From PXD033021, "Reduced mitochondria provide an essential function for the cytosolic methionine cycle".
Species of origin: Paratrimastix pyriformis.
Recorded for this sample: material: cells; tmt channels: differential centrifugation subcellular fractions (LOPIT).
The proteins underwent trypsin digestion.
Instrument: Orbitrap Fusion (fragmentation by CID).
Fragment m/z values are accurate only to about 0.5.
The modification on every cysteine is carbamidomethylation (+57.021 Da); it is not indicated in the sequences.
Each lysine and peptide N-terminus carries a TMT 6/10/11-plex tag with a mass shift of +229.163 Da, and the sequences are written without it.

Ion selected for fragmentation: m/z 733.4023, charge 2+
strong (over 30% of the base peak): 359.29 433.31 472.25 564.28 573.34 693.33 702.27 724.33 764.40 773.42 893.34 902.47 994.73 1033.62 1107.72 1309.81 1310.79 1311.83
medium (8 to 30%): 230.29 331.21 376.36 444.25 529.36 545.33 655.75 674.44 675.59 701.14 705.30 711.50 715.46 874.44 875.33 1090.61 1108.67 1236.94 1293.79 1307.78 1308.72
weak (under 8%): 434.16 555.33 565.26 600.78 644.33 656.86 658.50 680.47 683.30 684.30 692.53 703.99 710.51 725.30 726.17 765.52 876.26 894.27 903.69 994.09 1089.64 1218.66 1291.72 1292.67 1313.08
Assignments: 376.36 is y1; 433.31 is y2; 564.28 is y3; 693.33 is y4; 764.40 is y5; 893.34 is y6; 994.73 is y7; 1107.72 is y8; 359.29 is b1; 472.25 is b2; 573.34 is b3; 702.27 is b4; 773.42 is b5; 902.47 is b6; 1033.62 is b7; 1090.61 is b8; 875.33 is y6-H2O; 1089.64 is y8-H2O; 555.33 is b3-H2O; 684.30 is b4-H2O; 331.21 is a1; 444.25 is a2; 545.33 is a3; 674.44 is a4; 874.44 is a6; 724.33 is precursor-H2O 2+; 434.16 is y2 13C; 565.26 is y3 13C; 765.52 is y5 13C; 876.26 is y6-H2O 13C; 894.27 is y6 13C; 1108.67 is y8 13C
Likeliest peptide: ELTEAEMGK (99%)
Formula: C57[13C]8H110N12[15N]2O21S | Matched intensity: 68% | Cleavages seen: 8 of 8 | Taxon: Paratrimastix pyriformis | Neutral mass: 1464.790 Da | Order not fixed by the main ion series: none